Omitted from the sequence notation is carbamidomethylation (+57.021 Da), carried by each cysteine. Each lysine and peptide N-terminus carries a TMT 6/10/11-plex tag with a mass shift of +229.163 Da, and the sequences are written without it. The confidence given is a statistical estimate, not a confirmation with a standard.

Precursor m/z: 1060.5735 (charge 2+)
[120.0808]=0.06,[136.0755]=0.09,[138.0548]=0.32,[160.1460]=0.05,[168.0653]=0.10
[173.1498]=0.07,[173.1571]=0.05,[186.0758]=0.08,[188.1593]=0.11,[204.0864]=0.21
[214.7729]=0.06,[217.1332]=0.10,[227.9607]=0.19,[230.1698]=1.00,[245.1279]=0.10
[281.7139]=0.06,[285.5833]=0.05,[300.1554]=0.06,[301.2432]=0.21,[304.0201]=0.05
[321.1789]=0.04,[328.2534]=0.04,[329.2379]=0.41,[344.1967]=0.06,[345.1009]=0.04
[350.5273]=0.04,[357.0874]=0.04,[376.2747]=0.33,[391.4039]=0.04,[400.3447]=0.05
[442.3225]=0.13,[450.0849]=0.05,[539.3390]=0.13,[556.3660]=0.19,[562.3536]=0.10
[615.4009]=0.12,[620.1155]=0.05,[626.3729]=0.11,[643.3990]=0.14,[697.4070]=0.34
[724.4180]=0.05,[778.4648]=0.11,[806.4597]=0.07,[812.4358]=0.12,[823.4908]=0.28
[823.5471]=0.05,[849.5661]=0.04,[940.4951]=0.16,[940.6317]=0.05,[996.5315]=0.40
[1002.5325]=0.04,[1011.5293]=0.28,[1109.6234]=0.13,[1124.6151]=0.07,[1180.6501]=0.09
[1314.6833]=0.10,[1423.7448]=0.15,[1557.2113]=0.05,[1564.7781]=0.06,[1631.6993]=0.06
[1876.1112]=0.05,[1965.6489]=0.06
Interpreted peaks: Imm-Y 136.08; tag ion 230.17; a1 301.24; b1 329.24; y1 376.27; b2 442.32; y2 539.34; b3 556.37; a4 615.40; y3 626.37; b4 643.40; y4 697.41; a5 778.46; b5 806.46; y5 812.44; y6 940.50; b6 996.53; y7 1011.53; b7 1109.62; y8 1124.62; b8 1180.65; y9 1314.68; b10 1423.74; y11 1564.78
Sequence: VLNSYW[+3.9949]IAQDASYK, strong, 90%
PTMs: oxidation to kynurenine on W6 | Formula: C92[13C]8H152N20[15N]2O28 | Calculated mass: 2119.1356 Da | Intensity explained: 62% | Bond coverage: 13 of 13 | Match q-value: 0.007 | Source protein: Large ribosomal subunit protein eL15 (RpL15, O17445) | Protein positions: 115-128 | Protein's organism: Drosophila melanogaster | Residues the ladder does not order: none

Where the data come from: Derived from Drosophila melanogaster. Recorded for this sample: material: embryos; time: 18-24 h after egg laying; extract: anti-HA immunoprecipitation; mixed conditions: BRWD3-HA IP and Oregon-R control IP, 3 replicates each. Digestion protease: trypsin. Spectra were recorded on Orbitrap Fusion using HCD fragmentation.